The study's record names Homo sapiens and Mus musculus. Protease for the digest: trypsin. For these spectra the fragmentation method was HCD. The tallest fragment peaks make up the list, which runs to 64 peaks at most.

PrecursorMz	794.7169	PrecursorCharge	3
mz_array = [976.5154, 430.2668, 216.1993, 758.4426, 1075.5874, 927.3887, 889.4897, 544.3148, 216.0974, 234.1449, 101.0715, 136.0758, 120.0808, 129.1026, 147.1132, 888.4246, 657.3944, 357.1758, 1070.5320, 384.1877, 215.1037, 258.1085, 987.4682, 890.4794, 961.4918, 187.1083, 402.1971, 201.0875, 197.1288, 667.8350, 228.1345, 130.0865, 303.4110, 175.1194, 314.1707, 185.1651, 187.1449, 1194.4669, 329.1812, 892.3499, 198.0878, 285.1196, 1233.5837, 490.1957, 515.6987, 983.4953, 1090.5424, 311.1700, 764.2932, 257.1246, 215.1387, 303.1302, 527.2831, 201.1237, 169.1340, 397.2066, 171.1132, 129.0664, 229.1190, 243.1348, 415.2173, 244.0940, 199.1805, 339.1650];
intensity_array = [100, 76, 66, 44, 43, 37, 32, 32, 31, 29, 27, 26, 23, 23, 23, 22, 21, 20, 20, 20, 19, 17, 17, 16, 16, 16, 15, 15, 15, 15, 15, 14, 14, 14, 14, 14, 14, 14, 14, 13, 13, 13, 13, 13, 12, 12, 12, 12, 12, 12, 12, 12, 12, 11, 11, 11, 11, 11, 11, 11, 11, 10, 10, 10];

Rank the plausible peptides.
QSSVSC[+57.0215]DQSSQLVSMTLNPVSK
Reliability: very strong, 99%

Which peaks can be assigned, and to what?
101.0715 is a1; 129.1026 is y1-H2O; 130.0865 is y1-NH3; 147.1132 is y1; 169.1340 is int(PV-CO); 187.1083 is int(SV); 187.1449 is int(TL-CO); 197.1288 is int(PV); 198.0878 is b2-H2O; 215.1387 is int(TL); 216.0974 is b2; 228.1345 is int(LN); 234.1449 is y2; 244.0940 is int(DQ); 285.1196 is b3-H2O; 303.1302 is b3; 311.1700 is int(NPV); 329.1812 is int(SQL); 384.1877 is b4-H2O; 402.1971 is b4; 430.2668 is y4; 527.2831 is y5-NH3; 544.3148 is y5; 657.3944 is y6; 758.4426 is y7; 764.2932 is b7; 889.4897 is y8; 892.3499 is b8; 976.5154 is y9; 1075.5874 is y10; 1194.4669 is b11